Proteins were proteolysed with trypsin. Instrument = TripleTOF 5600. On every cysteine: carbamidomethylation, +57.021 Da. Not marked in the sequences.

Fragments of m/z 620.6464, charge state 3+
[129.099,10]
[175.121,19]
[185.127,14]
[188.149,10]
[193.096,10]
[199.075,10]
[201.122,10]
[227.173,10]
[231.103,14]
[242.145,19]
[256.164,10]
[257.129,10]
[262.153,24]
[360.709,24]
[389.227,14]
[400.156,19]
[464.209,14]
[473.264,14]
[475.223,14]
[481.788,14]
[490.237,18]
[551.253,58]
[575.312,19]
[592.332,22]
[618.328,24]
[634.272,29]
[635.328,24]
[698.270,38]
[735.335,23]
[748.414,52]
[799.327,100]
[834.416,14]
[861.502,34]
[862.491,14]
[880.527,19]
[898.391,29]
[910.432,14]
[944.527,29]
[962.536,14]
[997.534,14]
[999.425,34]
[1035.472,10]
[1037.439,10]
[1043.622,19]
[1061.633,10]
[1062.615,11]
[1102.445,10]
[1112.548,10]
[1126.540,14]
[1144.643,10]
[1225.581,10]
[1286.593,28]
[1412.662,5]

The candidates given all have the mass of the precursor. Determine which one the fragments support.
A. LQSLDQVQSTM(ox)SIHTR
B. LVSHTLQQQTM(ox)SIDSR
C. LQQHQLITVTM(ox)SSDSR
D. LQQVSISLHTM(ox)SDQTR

Candidate C: LQQHQLITVTM(ox)SSDSR. In terms of matched b and y ions, the counts are 1 for A, 2 for B, 12 for C and 1 for D.

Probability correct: 0.99
Assigned peaks: 175.121 [y1] | 262.153 [y2] | 464.209 [y4] | 473.264 [b8-NH3++] | 490.237 [b4-NH3] | 551.253 [y5] | 635.328 [b5] | 698.270 [y6] | 748.414 [b6] | 799.327 [y7] | 834.416 [b15-H2O++] | 861.502 [b7] | 898.391 [y8] | 944.527 [b8-H2O] | 962.536 [b8] | 999.425 [y9] | 1144.643 [b10-H2O]